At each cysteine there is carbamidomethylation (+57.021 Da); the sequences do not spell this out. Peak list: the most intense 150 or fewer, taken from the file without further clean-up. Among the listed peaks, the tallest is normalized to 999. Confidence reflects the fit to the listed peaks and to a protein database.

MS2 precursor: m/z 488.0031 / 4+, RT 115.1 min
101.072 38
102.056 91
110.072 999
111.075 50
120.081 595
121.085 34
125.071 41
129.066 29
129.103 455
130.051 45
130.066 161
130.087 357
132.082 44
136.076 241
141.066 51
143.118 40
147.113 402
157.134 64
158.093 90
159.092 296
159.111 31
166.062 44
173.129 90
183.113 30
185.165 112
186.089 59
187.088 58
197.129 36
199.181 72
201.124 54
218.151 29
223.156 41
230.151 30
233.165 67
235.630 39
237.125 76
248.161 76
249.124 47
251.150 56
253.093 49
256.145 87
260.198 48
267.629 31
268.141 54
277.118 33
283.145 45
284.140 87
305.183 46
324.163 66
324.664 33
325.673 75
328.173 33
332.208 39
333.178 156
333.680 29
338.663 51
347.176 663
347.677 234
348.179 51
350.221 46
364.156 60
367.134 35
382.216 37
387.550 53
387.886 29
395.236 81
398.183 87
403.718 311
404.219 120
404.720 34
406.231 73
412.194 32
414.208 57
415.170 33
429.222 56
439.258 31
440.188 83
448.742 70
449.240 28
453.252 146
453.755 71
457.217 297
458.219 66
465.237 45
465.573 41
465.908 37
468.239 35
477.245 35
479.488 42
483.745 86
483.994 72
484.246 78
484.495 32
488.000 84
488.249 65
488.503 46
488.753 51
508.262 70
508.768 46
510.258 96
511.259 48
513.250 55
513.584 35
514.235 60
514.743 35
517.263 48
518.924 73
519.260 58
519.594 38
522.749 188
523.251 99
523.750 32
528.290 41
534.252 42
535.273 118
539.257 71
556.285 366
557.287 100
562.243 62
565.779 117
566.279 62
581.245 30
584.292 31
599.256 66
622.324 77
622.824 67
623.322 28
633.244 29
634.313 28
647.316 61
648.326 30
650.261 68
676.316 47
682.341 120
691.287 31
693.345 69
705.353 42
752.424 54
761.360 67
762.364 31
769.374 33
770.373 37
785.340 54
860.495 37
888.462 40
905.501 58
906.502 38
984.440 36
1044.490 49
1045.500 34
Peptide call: (carb)-RGAEVHLVPWNHDFTK
ID confidence: 99%
Mods: carbamylation on the N-terminus
Share of listed intensity explained: 67%
Bonds covered: 12 of 15
Protein match: Carbamoyl-phosphate synthase [ammonia], mitochondrial (CPS1, P31327)
Organism: Homo sapiens
Measured neutral mass: 1947.983 Da
Order not fixed by the main ion series: R1-A3, P9-W10
Identified fragments: {"147.113": "y1", "248.161": "y2", "510.258": "y4", "647.316": "y5", "324.163": "y5²⁺", "761.360": "y6", "1044.490": "y8", "522.749": "y8²⁺", "465.237": "y11³⁺", "328.173": "b3", "457.217": "b4", "556.285": "b5", "693.345": "b6", "347.176": "b6²⁺", "403.718": "b7²⁺", "905.501": "b8", "453.252": "b8²⁺", "518.924": "b13³⁺", "129.103": "y1-H2O", "130.087": "y1-NH3", "230.151": "y2-H2O", "514.235": "y8-NH3²⁺", "440.188": "b4-NH3", "539.257": "b5-NH3", "676.316": "b6-NH3", "338.663": "b6-NH3²⁺", "888.462": "b8-NH3", "769.374": "b13-NH3²⁺", "429.222": "a4", "528.290": "a5", "483.745": "prec-NH3⁴⁺", "488.000": "prec⁴⁺", "101.072": "internal GA-CO", "129.066": "internal GA", "197.129": "internal VP", "223.156": "internal HL-CO", "249.124": "internal FT", "251.150": "internal HL", "253.093": "internal HD", "256.145": "internal PW-CO", "284.140": "internal PW", "350.221": "internal VHL", "367.134": "internal NHD", "398.183": "internal PWN", "102.056": "imm(E)", "110.072": "imm(H)", "120.081": "imm(F)", "159.092": "imm(W)", "111.075": "imm(H) 13C", "121.085": "imm(F) 13C", "324.664": "y5²⁺ 13C", "347.677": "b6²⁺ 13C", "348.179": "b6²⁺ 13C2", "404.219": "b7²⁺ 13C", "404.720": "b7²⁺ 13C2", "453.755": "b8²⁺ 13C", "458.219": "b4 13C", "465.573": "y11³⁺ 13C", "465.908": "y11³⁺ 13C2", "483.994": "prec-NH3⁴⁺ 13C", "484.246": "prec-NH3⁴⁺ 13C2", "484.495": "prec-NH3⁴⁺ 13C3", "488.249": "prec⁴⁺ 13C", "488.503": "prec⁴⁺ 13C2", "488.753": "prec⁴⁺ 13C3", "511.259": "y4 13C", "519.260": "b13³⁺ 13C", "519.594": "b13³⁺ 13C2", "523.251": "y8²⁺ 13C", "523.750": "y8²⁺ 13C2", "557.287": "b5 13C", "762.364": "y6 13C", "906.502": "b8 13C", "1045.500": "y8 13C"}

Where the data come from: The sample originates from Homo sapiens. The sample: method: Q Exactive, LC-MS/MS. Proteolysis: trypsin. Fragmentation was carried out by HCD.